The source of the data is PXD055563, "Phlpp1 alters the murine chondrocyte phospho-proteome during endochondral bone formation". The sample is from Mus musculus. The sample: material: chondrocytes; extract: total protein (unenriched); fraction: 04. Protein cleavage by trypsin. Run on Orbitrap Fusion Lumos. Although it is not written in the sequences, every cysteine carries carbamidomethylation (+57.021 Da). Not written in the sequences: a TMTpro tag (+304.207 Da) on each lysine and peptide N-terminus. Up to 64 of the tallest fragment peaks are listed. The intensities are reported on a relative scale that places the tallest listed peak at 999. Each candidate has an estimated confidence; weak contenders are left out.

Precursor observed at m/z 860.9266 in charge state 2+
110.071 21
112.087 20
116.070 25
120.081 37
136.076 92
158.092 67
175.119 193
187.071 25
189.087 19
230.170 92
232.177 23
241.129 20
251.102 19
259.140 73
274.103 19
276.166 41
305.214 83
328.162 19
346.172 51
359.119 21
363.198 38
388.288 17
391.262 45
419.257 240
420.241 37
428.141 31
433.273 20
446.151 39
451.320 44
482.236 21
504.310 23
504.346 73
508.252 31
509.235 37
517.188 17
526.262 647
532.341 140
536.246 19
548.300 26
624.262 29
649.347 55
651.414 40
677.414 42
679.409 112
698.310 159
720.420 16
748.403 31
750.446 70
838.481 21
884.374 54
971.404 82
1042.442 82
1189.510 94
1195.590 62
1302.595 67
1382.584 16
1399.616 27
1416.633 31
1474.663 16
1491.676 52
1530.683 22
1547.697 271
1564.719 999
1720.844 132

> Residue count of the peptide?
Residues: 13.

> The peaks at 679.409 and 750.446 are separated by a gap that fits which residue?
Gap of 71.037 observed, consistent with residue mass 71.037 for alanine (A).

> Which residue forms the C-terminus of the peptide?
Arginine, R.

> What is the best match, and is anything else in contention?
* NLFASGEGDYSTR - 99%

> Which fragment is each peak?
526.26 → y(4)
419.26 → b(1)
175.12 → y(1)
698.31 → y(6)
532.34 → b(2)
1720.84 → parent
679.41 → b(3)
1189.51 → y(11)
136.08 → Imm-Y
305.21 → whole tag
1042.44 → y(10)
971.40 → y(9)
504.35 → a(2)
259.14 → y(2)-NH3
750.45 → b(4)
1302.60 → y(12)
158.09 → y(1)-NH3
1195.59 → b(9)
884.37 → y(8)
346.17 → y(3)-NH3
391.26 → a(1)
276.17 → y(2)
651.41 → a(3)
363.20 → y(3)
509.24 → y(4)-NH3
120.08 → Imm-F
508.25 → y(4)-H2O
624.26 → y(5)-NH3
187.07 → int(GE)
359.12 → int(GEGD)
112.09 → Imm-R-NH3
274.10 → int(SGE)
251.10 → int(YS)
189.09 → int(ST)

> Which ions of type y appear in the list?
y1, y2, y3, y4, y6, y8, y9, y10, y11 and y12.

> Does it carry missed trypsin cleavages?
The peptide contains none.

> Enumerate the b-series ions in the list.
b1, b2, b3, b4 and b9.